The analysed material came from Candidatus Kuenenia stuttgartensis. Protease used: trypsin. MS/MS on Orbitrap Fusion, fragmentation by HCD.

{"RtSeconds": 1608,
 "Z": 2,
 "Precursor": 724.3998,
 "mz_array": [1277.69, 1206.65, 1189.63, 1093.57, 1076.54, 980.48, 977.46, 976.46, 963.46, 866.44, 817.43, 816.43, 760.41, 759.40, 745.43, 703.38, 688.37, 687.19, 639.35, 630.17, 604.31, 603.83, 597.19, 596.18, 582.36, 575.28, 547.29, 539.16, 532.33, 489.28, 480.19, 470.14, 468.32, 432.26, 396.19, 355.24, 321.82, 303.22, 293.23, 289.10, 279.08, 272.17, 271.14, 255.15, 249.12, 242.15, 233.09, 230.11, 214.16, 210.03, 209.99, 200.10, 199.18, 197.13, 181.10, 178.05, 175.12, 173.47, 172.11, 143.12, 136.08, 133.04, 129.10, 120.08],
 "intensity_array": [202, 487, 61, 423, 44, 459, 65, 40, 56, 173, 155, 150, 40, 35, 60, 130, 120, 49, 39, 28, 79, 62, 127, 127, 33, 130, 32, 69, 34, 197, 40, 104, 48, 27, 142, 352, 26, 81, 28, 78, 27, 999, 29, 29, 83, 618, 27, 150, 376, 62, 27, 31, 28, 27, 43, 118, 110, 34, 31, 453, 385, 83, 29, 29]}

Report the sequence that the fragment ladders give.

For precursor m/z 724.3998 and charge 2+: neutral mass 1446.785 Da.

y-ion series, C-terminus onward, starting at 19.018 (water plus a proton):
y1 175.12: +156.10 = R
y2 303.22: +128.10 = K
y3 432.26: +129.04 = E
y4 489.28: +57.02 = G
y5 604.31: +115.03 = D
y6 703.38: +99.07 = V
y7 866.44: +163.06 = Y
y8 980.48: +114.04 = N
y9 1093.57: +113.09 = L/I
y10 1206.65: +113.08 = L/I
y11 1277.69: +71.04 = A
Spacing between the final y ion and MH+: 170.10 = L/I with the terminal +57.02

We read the b series from the N-terminus, starting from a proton (1.007):
b2 242.15: +241.14 = a gap, perhaps L/I + Q
b3 355.24: +113.09 = L/I
b4 468.32: +113.08 = L/I
b5 582.36: +114.04 = N
b6 745.43: +163.07 = Y

The matching sequence is [Carbamidomethyl]-IALLNYVDGEKR, which has a calculated mass of 1446.783 Da. The mass differences alone cannot distinguish L from I.

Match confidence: 85%
Peak labels:
136.08,immonium Y
143.12,a1
175.12,y1
214.16,a2
242.15,b2
303.22,y2
355.24,b3
432.26,y3
468.32,b4
489.28,y4
547.29,y9 2+
582.36,b5
603.83,y10 2+
604.31,y5
639.35,y11 2+
703.38,y6
745.43,b6
866.44,y7
963.46,y8-NH3
980.48,y8
1076.54,y9-NH3
1093.57,y9
1189.63,y10-NH3
1206.65,y10
1277.69,y11